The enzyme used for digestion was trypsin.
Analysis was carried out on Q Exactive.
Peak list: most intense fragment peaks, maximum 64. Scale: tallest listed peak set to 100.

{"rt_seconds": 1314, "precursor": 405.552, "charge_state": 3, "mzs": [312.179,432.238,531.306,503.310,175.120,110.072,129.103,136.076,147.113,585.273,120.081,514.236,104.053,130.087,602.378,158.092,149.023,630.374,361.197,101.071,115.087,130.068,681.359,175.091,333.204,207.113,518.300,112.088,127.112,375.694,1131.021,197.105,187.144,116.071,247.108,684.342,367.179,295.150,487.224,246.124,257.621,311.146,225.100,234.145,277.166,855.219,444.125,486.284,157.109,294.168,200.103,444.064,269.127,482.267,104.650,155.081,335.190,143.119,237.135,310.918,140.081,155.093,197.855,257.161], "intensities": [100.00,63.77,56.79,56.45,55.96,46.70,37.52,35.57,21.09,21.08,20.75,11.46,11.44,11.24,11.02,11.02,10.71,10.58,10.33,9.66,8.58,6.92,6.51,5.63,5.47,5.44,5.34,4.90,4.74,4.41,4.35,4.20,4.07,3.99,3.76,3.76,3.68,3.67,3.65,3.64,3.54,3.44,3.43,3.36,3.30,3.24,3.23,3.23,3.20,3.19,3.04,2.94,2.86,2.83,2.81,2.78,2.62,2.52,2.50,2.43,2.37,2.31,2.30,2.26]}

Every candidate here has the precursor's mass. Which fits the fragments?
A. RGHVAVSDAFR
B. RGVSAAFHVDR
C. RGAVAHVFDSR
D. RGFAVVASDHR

Answer: D

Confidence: secure
Fragment ions: 110.072 immonium H; 112.088 immonium R-NH3; 120.081 immonium F; 157.109 y1-H2O; 158.092 y1-NH3; 175.120 y1; 197.105 b2-NH3; 257.621 y4^2; 294.168 y2-H2O; 295.150 y2-NH3; 312.179 y2; 333.204 a3; 361.197 b3; 432.238 b4; 503.310 a5; 514.236 y4; 531.306 b5; 585.273 y5; 602.378 a6; 630.374 b6; 684.342 y6